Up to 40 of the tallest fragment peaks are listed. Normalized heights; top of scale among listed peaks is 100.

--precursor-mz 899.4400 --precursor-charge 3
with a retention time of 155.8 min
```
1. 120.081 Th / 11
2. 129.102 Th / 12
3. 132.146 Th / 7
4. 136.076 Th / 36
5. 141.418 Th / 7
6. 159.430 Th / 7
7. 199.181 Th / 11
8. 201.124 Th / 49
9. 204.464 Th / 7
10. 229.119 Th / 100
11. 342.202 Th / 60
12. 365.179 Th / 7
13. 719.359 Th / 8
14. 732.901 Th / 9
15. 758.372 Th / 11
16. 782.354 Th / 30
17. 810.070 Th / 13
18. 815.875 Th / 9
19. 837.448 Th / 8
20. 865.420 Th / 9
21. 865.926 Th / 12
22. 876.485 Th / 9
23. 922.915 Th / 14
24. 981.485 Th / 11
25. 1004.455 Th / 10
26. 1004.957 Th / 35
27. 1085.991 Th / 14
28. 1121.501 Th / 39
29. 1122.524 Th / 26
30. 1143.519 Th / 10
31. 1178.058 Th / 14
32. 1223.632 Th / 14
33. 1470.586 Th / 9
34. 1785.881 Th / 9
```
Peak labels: [(782.354, "y6"), (981.485, "y8"), (1223.632, "y10"), (758.372, "y12²⁺"), (815.875, "y13²⁺"), (865.420, "y14²⁺"), (922.915, "y15²⁺"), (1004.455, "y16²⁺"), (1085.991, "y17²⁺"), (1121.501, "y18²⁺"), (1178.058, "y19²⁺"), (229.119, "b2"), (342.202, "b3"), (201.124, "a2"), (136.076, "imm Y"), (865.926, "y14²⁺ 13C")]
Possible peptides:
1. DLLIAYYDVDYEKNAKGSNYWR	almost certain
Formula: C124H178N30O38
Calculated mass: 2695.2918 Da
Precursor mass error: +2.3 ppm
Explained intensity: 68%
Source protein: Protein disulfide-isomerase A3 (PDIA3, P30101)
Position in protein: 259-280
Observed mass: 2695.298 Da

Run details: In terms of species, the sample is from Homo sapiens. Protease for the digest: trypsin. Fragmentation type: HCD.